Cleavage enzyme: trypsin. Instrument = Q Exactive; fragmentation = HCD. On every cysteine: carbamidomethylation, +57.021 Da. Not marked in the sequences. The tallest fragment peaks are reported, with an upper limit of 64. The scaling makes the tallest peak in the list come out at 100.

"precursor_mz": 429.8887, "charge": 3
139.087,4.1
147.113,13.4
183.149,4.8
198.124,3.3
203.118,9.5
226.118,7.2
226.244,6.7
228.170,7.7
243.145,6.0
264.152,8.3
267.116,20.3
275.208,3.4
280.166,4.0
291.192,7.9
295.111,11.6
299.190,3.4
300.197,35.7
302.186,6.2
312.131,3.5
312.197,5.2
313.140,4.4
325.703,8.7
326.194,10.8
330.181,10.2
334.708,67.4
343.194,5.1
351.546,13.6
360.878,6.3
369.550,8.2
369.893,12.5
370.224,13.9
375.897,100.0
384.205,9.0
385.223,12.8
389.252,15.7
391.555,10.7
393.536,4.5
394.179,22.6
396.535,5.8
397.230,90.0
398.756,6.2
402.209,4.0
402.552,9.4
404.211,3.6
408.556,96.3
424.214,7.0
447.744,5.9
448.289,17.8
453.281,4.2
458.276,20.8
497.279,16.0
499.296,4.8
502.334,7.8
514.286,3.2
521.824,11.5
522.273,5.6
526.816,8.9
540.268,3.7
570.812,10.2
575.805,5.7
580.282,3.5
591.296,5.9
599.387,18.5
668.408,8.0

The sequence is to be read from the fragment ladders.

For the precursor at m/z 429.8887 in charge state 3+, the neutral mass is 1286.644 Da.

The y series is read from the C-terminus and starts from water plus a proton (19.018):
y1 147.113: +128.095 = K
y2 275.208: +128.095 = K
y3 389.252: +114.044 = N
y4 502.334: +113.082 = L/I
y5 599.387: +97.053 = P
Remaining mass between the last y ion and MH+: 688.26 = a gap, not read here

b series, read from the N-terminus, beginning at a proton (1.007):
b2 295.111: +294.104 = perhaps F + M(+15.99), or M + Y (order unknown)
b3 394.179: +99.068 = V
b4 522.273: +128.094 = K

Joining the ladders at b 522.273 and y 599.387: 167.00 = S(+79.97)

Partial sequence: [gap 294.104]VKS(+79.97)PLNKK. L = Leu or Ile.

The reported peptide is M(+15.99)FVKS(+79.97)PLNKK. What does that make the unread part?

M(+15.99)F weighs 294.104, for the gap of 294.104.
Calculated mass 1286.646 Da; observed 1286.644 Da.

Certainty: high, 99%
Labelled peaks: 147.113 (y1+), 275.208 (y2+), 389.252 (y3+), 502.334 (y4+), 599.387 (y5+), 300.197 (y5++), 447.744 (y7++), 497.279 (y8++), 570.812 (y9++), 295.111 (b2+), 394.179 (b3+), 522.273 (b4+), 668.408 (y6-H3PO4+), 334.708 (y6-H3PO4++), 398.756 (y7-H3PO4++), 448.289 (y8-H3PO4++), 521.824 (y9-H3PO4++), 330.181 (b3-CH4SO+), 458.276 (b4-CH4SO+), 591.296 (b5-H3PO4+), 267.116 (a2+), 397.230 (precursor-H3PO4+++), 408.556 (precursor-CH4SO+++), 424.214 (precursor-NH3+++), 228.170 (internal-VK), 243.145 (internal-NK), 453.281 (internal-PLNK)